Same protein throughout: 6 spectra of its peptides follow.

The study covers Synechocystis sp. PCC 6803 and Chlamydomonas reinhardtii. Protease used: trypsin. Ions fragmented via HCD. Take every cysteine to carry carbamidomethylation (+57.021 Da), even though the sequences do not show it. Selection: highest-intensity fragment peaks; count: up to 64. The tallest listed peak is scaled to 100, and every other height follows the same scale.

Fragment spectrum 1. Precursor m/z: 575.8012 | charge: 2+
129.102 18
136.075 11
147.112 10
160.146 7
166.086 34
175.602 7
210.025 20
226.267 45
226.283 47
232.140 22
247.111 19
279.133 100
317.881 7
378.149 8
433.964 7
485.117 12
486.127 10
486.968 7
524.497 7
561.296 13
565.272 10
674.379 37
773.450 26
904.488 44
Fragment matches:
| m/z | ion |
|---|---|
| 232.140 | y2 |
| 561.296 | y5 |
| 674.379 | y6 |
| 773.450 | y7 |
| 904.488 | y8 |
| 247.111 | b2 |
| 378.149 | b3 |
Matches:
1. VM[+15.9949]MVLITDGR (confidence 0.99)

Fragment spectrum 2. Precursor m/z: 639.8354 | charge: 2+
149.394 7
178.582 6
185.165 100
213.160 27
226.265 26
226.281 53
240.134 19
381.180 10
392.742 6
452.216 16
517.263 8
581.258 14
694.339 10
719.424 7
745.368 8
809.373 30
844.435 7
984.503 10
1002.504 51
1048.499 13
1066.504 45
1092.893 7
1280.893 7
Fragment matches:
| m/z | ion |
|---|---|
| 381.180 | y3 |
| 452.216 | y4 |
| 581.258 | y5 |
| 694.339 | y6 |
| 809.373 | y7 |
| 1066.504 | y10 |
| 213.160 | b2 |
| 517.263 | y5-CH4SO |
| 745.368 | y7-CH4SO |
| 844.435 | y8-CH4SO |
| 1002.504 | y10-CH4SO |
| 1048.499 | y10-H2O |
| 185.165 | a2 |
Matches:
1. LVGTVDIEASM[+15.9949]K (confidence 0.99)

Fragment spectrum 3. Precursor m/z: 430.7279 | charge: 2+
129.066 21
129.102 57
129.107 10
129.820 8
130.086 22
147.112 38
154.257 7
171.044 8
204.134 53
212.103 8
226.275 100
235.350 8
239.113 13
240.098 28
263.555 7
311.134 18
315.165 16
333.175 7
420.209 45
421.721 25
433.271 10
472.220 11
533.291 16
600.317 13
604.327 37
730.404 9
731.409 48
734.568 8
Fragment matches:
| m/z | ion |
|---|---|
| 147.112 | y1 |
| 204.134 | y2 |
| 333.175 | y3 |
| 420.209 | y4 |
| 533.291 | y5 |
| 604.327 | y6 |
| 129.102 | y1-H2O |
| 130.086 | y1-NH3 |
| 315.165 | y3-H2O |
| 239.113 | b2-H2O |
| 240.098 | b2-NH3 |
| 311.134 | b3-NH3 |
| 421.721 | precursor-H2O++ |
Matches:
1. QQAISEGK (confidence 0.99)

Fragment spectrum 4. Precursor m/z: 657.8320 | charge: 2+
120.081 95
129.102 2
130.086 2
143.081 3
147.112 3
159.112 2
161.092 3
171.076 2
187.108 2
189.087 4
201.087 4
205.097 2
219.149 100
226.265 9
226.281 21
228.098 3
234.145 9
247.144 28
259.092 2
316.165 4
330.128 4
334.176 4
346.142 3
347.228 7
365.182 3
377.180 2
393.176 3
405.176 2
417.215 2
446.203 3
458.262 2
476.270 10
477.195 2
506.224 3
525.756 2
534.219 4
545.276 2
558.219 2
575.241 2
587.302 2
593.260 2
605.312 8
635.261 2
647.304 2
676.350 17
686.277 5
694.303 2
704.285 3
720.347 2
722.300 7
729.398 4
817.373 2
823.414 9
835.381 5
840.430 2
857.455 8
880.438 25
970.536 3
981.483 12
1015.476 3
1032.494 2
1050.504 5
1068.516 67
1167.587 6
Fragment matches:
| m/z | ion |
|---|---|
| 147.112 | y1 |
| 234.145 | y2 |
| 347.228 | y3 |
| 476.270 | y4 |
| 605.312 | y5 |
| 676.350 | y6 |
| 823.414 | y7 |
| 880.438 | y8 |
| 981.483 | y9 |
| 1068.516 | y10 |
| 1167.587 | y11 |
| 247.144 | b2 |
| 334.176 | b3 |
| 129.102 | y1-H2O |
| 130.086 | y1-NH3 |
| 458.262 | y4-H2O |
| 587.302 | y5-H2O |
| 1050.504 | y10-H2O |
| 525.756 | y10-H2O++ |
| 316.165 | b3-H2O |
| 417.215 | b4-H2O |
| 219.149 | a2 |
| 159.112 | int VS-CO |
| 161.092 | int ST-CO |
| 171.076 | int ST-H2O |
| 187.108 | int VS |
| 189.087 | int ST |
| 201.087 | int AE |
| 205.097 | int GF |
| 259.092 | int EE |
| 330.128 | int AEE |
| 377.180 | int TGFA |
| 393.176 | int STGF |
| 405.176 | int GFAE |
| 477.195 | int FAEE |
| 120.081 | Imm-F |
Matches:
1. FVSTGFAEEISK (confidence 0.99)

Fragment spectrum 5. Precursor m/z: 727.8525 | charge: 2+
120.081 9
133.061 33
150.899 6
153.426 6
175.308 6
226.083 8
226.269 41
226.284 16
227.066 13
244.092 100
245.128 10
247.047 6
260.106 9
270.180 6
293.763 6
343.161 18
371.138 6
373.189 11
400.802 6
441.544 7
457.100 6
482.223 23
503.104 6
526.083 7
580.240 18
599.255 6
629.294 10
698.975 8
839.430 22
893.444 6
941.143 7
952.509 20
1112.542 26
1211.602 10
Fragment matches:
| m/z | ion |
|---|---|
| 482.223 | y4 |
| 629.294 | y5 |
| 839.430 | y7 |
| 952.509 | y8 |
| 1112.542 | y9 |
| 1211.602 | y10 |
| 244.092 | b2 |
| 343.161 | b3 |
| 226.083 | b2-H2O |
| 227.066 | b2-NH3 |
| 245.128 | int PF |
| 260.106 | int VC |
| 373.189 | int VCL |
| 580.240 | int PFYGD |
| 120.081 | Imm-F |
Matches:
1. DQVCLIPFYGDK (confidence 0.99)

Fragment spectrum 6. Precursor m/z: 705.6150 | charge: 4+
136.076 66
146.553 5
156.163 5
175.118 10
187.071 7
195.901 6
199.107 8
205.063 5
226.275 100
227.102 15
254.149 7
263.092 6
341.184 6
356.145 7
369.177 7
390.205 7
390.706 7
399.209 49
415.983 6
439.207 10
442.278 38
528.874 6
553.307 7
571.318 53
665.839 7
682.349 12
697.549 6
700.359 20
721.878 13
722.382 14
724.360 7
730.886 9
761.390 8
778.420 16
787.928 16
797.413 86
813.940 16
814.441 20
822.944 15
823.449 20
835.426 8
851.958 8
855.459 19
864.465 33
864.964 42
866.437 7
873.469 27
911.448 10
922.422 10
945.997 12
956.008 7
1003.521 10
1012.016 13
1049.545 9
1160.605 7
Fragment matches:
| m/z | ion |
|---|---|
| 175.118 | y1 |
| 442.278 | y4 |
| 571.318 | y5 |
| 700.359 | y6 |
| 797.413 | y7 |
| 399.209 | y7++ |
| 911.448 | y8 |
| 1160.605 | y20++ |
| 187.071 | b2 |
| 724.360 | b7 |
| 730.886 | b13++ |
| 822.944 | b15++ |
| 873.469 | b16++ |
| 1012.016 | b18++ |
| 553.307 | y5-H2O |
| 682.349 | y6-H2O |
| 390.205 | y7-H2O++ |
| 369.177 | b4-H2O |
| 721.878 | b13-H2O++ |
| 778.420 | b14-H2O++ |
| 813.940 | b15-H2O++ |
| 814.441 | b15-NH3++ |
| 864.465 | b16-H2O++ |
| 864.964 | b16-NH3++ |
| 945.997 | b17-H2O++ |
| 199.107 | int PE-CO |
| 227.102 | int PE |
| 356.145 | int PEE |
| 136.076 | Imm-Y |
| 722.382 | b13-H2O++ isotope |
| 823.449 | b15++ isotope |
Matches:
1. EGISISHPCRPLLIATYNPEEGPLR (confidence 0.99)

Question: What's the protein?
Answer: Mg-protoporphyrin IX chelatase (CHLRE_05g242000v5, A8I531, Chlamydomonas reinhardtii).

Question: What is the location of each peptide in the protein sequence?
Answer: LVGTVDIEASMK (189-200), EGISISHPCRPLLIATYNPEEGPLR (249-273), QQAISEGK (532-539), DQVCLIPFYGDK (598-609), VMMVLITDGR (661-670), FVSTGFAEEISK (724-735).

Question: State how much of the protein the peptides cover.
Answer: They account for 79 of the protein's 767 residues (10%).